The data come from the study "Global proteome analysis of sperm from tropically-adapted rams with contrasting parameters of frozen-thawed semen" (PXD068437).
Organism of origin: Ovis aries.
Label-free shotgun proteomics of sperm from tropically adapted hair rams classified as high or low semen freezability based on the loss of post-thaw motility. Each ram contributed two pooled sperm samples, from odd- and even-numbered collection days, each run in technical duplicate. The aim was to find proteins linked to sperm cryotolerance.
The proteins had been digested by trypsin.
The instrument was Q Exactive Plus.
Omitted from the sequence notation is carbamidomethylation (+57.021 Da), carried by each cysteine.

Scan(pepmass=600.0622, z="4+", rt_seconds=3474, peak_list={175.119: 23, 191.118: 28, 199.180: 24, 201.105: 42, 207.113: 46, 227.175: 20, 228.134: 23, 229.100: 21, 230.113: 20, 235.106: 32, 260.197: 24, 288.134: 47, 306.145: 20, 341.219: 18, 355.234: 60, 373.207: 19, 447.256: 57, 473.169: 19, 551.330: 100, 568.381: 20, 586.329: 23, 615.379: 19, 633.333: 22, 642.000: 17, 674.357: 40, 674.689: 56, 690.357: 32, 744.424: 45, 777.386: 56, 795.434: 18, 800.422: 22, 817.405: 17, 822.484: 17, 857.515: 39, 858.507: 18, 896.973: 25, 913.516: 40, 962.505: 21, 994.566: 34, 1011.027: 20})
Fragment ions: 260.197 [y2]; 615.379 [y5]; 744.424 [y6]; 857.515 [y7]; 994.566 [y8]; 896.973 [y15^2]; 962.505 [y16^2]; 642.000 [y16^3]; 1011.027 [y17^2]; 674.357 [y17^3]; 306.145 [b3]; 288.134 [b3-18]; 473.169 [PMED internal]; 674.689 [y17^3 13C]
Top hit: ASFAPMEDKLNQAHIEVQQLK (0.90)
Precursor mass error: +1.6 ppm
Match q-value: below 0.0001
Protein match: Outer dense fiber of sperm tails 2 (ODF2, A0AC11E7G9)
Species: Ovis aries
Observed mass: 2396.220 Da
Order not shown by the fragments: A1-F3, E7-A13, V17-Q19, L20-K21